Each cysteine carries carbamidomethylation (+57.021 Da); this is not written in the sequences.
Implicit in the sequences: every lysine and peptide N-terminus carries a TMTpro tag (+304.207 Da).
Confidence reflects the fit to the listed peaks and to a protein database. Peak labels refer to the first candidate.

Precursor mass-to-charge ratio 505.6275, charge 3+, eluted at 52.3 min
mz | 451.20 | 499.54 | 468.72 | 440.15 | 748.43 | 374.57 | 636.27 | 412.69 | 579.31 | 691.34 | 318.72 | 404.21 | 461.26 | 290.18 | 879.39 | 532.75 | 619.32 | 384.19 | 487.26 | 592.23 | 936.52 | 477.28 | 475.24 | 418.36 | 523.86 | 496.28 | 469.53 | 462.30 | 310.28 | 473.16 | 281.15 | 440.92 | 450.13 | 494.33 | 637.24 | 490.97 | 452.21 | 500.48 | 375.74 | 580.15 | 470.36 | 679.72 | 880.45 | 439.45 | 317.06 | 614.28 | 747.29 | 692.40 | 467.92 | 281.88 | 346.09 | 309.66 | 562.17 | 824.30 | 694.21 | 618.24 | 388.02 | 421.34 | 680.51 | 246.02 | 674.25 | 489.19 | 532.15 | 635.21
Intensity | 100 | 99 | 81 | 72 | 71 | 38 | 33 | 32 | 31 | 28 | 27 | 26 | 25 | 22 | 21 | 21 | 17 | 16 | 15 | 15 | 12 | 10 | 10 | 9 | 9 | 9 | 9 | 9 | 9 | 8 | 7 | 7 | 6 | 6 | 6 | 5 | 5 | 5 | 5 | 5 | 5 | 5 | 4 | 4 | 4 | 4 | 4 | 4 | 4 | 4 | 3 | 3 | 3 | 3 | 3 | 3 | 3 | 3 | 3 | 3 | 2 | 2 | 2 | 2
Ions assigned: 451.20 y1+ +K; 579.31 y2+ +Q; 290.18 y2++; 636.27 y3+ +G; 318.72 y3++; 384.19 y4++ +M; 412.69 y5++ +G; 461.26 b2+ +GV; 592.23 b3+ +M; 691.34 b4+ +V; 748.43 b5+ +G; 374.57 b5++; 879.39 b6+ +M; 440.15 b6++; 936.52 b7+ +G; 468.72 b7++; 532.75 b8++ +Q; 619.32 y3-NH3+; 523.86 b8-H2O++; 499.54 precursor-H2O+++; 452.21 y1+ isotope; 580.15 y2+ isotope; 637.24 y3+ isotope; 692.40 b4+ isotope; 880.45 b6+ isotope
Best candidate: GVMVGMGQK, probability 99%
Mods: only the fixed ones
Calculated mass: 1513.8606 Da
Termini: one end was not made by the enzyme
Residues whose order the peaks leave open: G1-V2

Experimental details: Sample origin: Homo sapiens. Digested with trypsin. Fragmentation was carried out by CID, with Orbitrap Fusion Lumos as the instrument. Expect fragment mass errors of up to 0.5 m/z.